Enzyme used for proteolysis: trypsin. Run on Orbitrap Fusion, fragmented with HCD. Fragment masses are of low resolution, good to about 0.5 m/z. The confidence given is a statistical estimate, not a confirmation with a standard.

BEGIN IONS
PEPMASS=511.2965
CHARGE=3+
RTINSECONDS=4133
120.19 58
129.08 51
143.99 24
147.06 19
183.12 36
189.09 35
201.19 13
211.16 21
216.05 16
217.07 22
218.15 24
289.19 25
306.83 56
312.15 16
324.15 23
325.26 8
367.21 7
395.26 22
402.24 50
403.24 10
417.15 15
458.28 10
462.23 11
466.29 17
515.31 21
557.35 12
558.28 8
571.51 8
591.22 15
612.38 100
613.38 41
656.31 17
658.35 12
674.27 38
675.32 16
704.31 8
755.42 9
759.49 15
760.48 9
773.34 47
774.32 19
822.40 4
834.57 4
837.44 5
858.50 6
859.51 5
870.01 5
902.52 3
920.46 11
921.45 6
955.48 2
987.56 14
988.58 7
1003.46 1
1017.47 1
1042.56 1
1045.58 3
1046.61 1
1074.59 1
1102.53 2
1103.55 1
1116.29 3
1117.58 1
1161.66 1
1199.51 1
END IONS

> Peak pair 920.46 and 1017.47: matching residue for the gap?
The residue mass of proline (P) is 97.05, which matches the gap of 97.01.

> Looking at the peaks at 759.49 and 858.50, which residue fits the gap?
The spacing comes out at 99.01. That corresponds to valine (V), residue mass 99.07.

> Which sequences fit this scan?
DTLSKEVFPILAAK
Match confidence: 99%

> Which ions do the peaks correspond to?
  612.38 y6
  120.19 imm F
  306.83 y6 2+
  129.08 y1-H2O
  402.24 y4
  773.34 b7
  613.38 y6 isotope
  674.27 b6
  189.09 a2
  289.19 y3
  218.15 y2
  217.07 b2
  515.31 y5
  147.06 y1
  774.32 b7 isotope
  656.31 b6-H2O
  675.32 b6 isotope
  312.15 b3-H2O
  759.49 y7
  417.15 b4
  987.56 y9
  201.19 y2-NH3
  658.35 y12 2+ or b12 2+
  920.46 b8
  403.24 y4 isotope
  755.42 b7-H2O
  760.48 y7 isotope
  988.58 y9 isotope
  921.45 b8 isotope
  858.50 y8
  902.52 b8-H2O
  1017.47 b9